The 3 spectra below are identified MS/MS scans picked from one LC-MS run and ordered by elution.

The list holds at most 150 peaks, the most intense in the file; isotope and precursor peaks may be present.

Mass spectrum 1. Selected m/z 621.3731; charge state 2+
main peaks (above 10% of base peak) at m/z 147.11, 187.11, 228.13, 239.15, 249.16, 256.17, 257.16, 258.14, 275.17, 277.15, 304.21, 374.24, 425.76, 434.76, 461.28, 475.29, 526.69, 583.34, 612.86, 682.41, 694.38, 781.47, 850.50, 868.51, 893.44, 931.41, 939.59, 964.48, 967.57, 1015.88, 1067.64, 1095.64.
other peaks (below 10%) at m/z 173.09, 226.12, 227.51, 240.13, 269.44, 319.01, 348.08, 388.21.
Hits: {"VRVPMVVSVQK": 0.99}
Share of listed intensity explained: 78%; Precursor neutral mass: 1240.732 Da; Stretches of unproven order: V1-R2, V3-M5
Fragment assignments:
ion	m/z
a9	939.59
b9	967.57
b10	1095.64
y2-NH3	258.14
b8	868.51
b7	781.47
b6	682.41
b8-H2O	850.50
p-NH3²⁺	612.86
b8²⁺	434.76
y2	275.17
y4	461.28
y2-H2O	257.16
y1	147.11
b2-NH3	239.15
b8-H2O²⁺	425.76
b9-H2O²⁺	475.29
a10	1067.64
b5	583.34
y3	374.24
internal VS	187.11
b2	256.17
internal VQ	228.13

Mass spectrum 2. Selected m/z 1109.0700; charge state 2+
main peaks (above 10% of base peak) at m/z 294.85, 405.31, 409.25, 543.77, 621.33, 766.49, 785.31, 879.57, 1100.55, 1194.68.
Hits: {"RVAQLVVLAEDC(+57.02)NQPDYVK": 0.90}
Share of listed intensity explained: 71%; Precursor neutral mass: 2216.125 Da; Stretches of unproven order: R1-V7, A9-D11, C12-Q14, P15-D16, Y17-K19
Fragment assignments:
ion	m/z
p-NH3²⁺	1100.55
y5	621.33
b8	879.57
y3	409.25
b7	766.49
b11	1194.68

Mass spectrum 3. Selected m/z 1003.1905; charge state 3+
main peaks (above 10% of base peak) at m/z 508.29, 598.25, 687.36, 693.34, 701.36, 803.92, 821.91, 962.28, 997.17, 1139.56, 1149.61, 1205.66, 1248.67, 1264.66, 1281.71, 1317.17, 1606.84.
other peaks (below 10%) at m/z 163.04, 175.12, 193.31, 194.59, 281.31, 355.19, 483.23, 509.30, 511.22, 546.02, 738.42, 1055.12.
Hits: {"TNTGHSLGVAALAAHPSGIIAASSSIDSFVR": 0.90}
Share of listed intensity explained: 64%; Precursor neutral mass: 3006.550 Da; Stretches of unproven order: T1-H5, L7-A14, P16-G18, A21-D27, S28-V30
Fragment assignments:
ion	m/z
y16	1606.84
p-H2O³⁺	997.17
y25²⁺	1205.66
y11	1139.56
b15²⁺	701.36
b14	1264.66
y4	508.29
y16²⁺	803.92
b18²⁺	821.91
a5	483.23
b5	511.22
y1	175.12
internal PSGI	355.19

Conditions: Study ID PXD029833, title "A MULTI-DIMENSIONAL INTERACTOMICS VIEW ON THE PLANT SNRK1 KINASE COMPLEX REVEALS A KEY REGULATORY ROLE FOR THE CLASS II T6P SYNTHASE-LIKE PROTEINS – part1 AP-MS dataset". Sample organism: Arabidopsis thaliana. Peptides were produced with trypsin as the protease.